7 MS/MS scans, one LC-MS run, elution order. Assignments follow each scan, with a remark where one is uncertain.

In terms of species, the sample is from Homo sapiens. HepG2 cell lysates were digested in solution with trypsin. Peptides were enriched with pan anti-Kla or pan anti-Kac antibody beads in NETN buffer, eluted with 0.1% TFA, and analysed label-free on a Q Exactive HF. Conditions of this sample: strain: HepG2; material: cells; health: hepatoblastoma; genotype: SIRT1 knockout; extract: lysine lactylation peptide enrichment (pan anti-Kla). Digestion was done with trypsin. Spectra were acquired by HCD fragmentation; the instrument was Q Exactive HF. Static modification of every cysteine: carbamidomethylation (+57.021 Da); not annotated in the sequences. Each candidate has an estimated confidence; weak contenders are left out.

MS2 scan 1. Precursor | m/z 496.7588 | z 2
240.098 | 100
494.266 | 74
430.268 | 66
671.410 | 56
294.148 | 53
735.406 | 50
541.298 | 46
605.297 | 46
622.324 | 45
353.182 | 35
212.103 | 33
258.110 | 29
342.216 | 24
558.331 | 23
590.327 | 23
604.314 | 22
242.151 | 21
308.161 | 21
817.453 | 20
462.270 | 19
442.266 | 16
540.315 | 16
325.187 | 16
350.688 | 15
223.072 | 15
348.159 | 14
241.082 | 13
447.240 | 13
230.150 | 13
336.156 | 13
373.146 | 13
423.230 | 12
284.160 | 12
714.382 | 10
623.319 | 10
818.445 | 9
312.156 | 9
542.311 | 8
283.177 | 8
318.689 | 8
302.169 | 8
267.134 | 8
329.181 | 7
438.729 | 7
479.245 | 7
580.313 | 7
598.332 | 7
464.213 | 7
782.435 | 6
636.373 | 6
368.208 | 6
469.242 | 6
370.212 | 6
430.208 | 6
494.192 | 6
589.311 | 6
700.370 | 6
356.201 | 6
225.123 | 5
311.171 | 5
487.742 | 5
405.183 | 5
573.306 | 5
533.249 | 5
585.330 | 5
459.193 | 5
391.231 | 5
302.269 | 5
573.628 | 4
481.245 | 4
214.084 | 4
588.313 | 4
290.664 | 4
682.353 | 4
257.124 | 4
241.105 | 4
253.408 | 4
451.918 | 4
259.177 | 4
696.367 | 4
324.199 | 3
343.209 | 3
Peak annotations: 230.150 y2-CH4SO; 240.098 b2-H2O; 241.082 b2-NH3; 258.110 b2; 294.148 y2; 353.182 b3-H2O; 368.208 y5^2; 370.212 internal QLQ; 430.268 y3-CH4SO; 442.266 internal LQK[Lactyl]; 481.245 b4-H2O; 494.266 y3; 604.314 y4-H2O; 605.297 y4-NH3; 622.324 y4; 671.410 y5-CH4SO; 735.406 y5
Matches:
1. EQLQK[Lactyl]M[Oxidation]K	85%
2. EQLQKM[Oxidation]K[Lactyl]	5%

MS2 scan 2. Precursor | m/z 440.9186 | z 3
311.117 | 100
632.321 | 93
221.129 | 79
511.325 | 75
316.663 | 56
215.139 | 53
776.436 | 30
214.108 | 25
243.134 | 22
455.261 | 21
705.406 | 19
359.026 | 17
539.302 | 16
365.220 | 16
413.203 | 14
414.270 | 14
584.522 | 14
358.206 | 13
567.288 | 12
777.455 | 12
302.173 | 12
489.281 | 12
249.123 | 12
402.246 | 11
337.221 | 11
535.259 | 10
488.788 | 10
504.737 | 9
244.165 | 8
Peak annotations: 215.139 a2; 243.134 b2; 365.220 internal PPAV; 414.270 y4; 488.788 y9^2; 511.325 y5; 539.302 y10^2; 705.406 y7; 776.436 y8
Matches:
1. LETK[Lactyl]AGHPPAVK isolated at M+1	90%

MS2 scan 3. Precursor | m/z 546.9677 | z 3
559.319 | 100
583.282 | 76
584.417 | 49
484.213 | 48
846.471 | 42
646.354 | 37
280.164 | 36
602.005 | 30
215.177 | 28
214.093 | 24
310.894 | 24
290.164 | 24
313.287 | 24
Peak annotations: 280.164 y4^2; 484.213 b4; 559.319 y4; 583.282 b5; 646.354 y5; 846.471 y7
Matches:
1. RPDDVPLSLSPSK[Lactyl]R	40%

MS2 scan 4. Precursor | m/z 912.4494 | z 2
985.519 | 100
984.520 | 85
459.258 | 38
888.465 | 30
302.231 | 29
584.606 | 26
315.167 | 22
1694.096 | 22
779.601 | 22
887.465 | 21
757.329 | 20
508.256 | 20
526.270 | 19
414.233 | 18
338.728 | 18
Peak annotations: 414.233 b3; 459.258 y4; 887.465 y8; 888.465 y8 iso1; 984.520 y9; 985.519 y9 iso1
Matches:
1. NVK[Lactyl]NM[Oxidation]YPPPSFPTNK isolated at M+2	40%

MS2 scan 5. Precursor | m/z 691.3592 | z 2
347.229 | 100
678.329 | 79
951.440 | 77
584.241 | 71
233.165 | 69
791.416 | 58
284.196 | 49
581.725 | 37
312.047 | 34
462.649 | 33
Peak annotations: 284.196 b3; 347.229 y2; 678.329 y5; 791.416 b7; 951.440 y7
Matches:
1. AVLFCLSEDK[Lactyl]K	65%
2. AVLFCLSEDKK[Lactyl]	10%

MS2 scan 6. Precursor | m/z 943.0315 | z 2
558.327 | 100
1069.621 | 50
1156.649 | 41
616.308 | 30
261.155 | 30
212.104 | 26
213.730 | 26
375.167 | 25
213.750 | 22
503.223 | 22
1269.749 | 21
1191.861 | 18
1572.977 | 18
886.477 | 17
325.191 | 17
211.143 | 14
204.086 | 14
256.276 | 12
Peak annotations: 211.143 b2; 212.104 internal PN; 261.155 y2; 325.191 b3; 375.167 internal PNY; 503.223 internal PNYQ; 558.327 y5; 616.308 b5; 886.477 y15^2; 1069.621 y9; 1156.649 y10; 1269.749 y11
Matches:
1. IPNYQLSPTK[Lactyl]LPSINK	85%

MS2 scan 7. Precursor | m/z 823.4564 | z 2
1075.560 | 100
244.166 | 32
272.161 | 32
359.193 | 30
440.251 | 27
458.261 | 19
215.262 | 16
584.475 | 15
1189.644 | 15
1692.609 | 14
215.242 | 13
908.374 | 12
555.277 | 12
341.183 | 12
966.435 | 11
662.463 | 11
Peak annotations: 244.166 a2; 272.161 b2; 341.183 b3-H2O; 359.193 b3; 440.251 b4-H2O; 458.261 b4; 555.277 internal PTLQD; 1075.560 y10
Matches:
1. K[Lactyl]ASVIPTLQDLSSSK	40%